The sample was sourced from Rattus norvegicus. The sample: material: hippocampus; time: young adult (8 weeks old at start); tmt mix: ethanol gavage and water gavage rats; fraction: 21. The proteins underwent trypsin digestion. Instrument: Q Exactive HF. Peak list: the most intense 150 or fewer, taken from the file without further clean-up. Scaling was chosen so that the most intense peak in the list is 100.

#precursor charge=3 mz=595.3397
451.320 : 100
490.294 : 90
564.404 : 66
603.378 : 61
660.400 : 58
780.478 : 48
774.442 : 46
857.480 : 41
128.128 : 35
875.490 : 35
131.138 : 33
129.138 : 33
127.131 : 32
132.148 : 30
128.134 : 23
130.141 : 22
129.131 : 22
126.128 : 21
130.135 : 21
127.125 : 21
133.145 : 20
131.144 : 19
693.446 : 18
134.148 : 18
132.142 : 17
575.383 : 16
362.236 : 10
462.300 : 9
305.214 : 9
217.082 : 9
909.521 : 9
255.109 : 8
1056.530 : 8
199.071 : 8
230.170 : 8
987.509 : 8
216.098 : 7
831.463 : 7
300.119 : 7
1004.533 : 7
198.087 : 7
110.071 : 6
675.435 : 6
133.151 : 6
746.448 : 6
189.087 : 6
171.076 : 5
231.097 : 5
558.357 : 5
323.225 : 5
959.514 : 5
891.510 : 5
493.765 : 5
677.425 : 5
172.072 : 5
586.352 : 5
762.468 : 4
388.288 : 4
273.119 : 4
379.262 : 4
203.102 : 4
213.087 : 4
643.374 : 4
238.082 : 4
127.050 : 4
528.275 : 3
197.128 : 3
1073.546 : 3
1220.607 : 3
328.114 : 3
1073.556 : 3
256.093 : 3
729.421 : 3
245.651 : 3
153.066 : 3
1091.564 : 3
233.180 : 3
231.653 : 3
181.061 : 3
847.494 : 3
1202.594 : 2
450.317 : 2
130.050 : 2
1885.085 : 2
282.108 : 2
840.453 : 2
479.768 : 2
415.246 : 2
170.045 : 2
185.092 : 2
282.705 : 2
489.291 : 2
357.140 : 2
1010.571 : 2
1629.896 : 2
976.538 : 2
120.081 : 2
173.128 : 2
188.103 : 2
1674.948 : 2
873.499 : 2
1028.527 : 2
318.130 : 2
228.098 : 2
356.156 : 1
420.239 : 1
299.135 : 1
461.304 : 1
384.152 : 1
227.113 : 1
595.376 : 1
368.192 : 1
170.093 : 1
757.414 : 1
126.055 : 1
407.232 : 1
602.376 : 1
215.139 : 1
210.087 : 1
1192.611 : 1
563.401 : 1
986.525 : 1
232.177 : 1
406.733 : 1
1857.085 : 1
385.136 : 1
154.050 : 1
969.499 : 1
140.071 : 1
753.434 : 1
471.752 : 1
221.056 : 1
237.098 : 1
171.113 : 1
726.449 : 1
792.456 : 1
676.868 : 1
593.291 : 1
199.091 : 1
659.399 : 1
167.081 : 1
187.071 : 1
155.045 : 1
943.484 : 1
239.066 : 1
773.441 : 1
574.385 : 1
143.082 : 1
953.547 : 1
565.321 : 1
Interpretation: [TMTpro]-GQIGNTESELK[TMTpro] (prob. 99%)
Modifications: a TMTpro tag on the N-terminus and a TMTpro tag on K11; Share of listed intensity explained: 86%; Bonds covered: 10 of 10; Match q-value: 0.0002; Protein match: Ganglioside-induced differentiation-associated protein 1 (Gdap1, D4A5X7); Residues: 226-236; Protein's organism: Rattus norvegicus; Observed mass: 1782.997 Da; Order not shown by the fragments: none
Ion assignments:
y1	451.320
b2	490.294
y2	564.404
b3	603.378
b4	660.400
y4	780.478
b5	774.442
b6-H2O	857.480
reporter	128.128
b6	875.490
reporter	131.138
reporter	129.138
reporter	127.131
reporter	132.148
reporter	128.134
reporter	130.141
reporter	129.131
reporter	126.128
reporter	130.135
reporter	127.125
reporter	133.145
reporter	131.144
y3	693.446
reporter	134.148
reporter	132.142
a3	575.383
b1	362.236
a2	462.300
intact tag	305.214
int(ES)	217.082
y5	909.521
int(GNT-H2O)	255.109
int(ES-H2O)	199.071
b7-NH3	987.509
int(NT)	216.098
int(TES-H2O)	300.119
b7	1004.533
int(NT-H2O)	198.087
y3-H2O	675.435
reporter	133.151
a5	746.448
int(ES-CO)	189.087
int(TE)	231.097
y5-H2O	891.510
int(GN)	172.072
b3-NH3	586.352
y4-H2O	762.468
int(GNT)	273.119
int(TE-CO)	203.102
int(TE-H2O)	213.087
b4-NH3	643.374
b9	1220.607
b8-H2O	1073.556
b8	1091.564
a6	847.494
b9-H2O	1202.594
y2^2	282.705
y6	1010.571
a7	976.538
int(NT-CO)	188.103
int(TES)	318.130
b5-NH3	757.414
a9	1192.611
b7-H2O	986.525
int(IG)	171.113
int(NT-H2O) M+1	199.091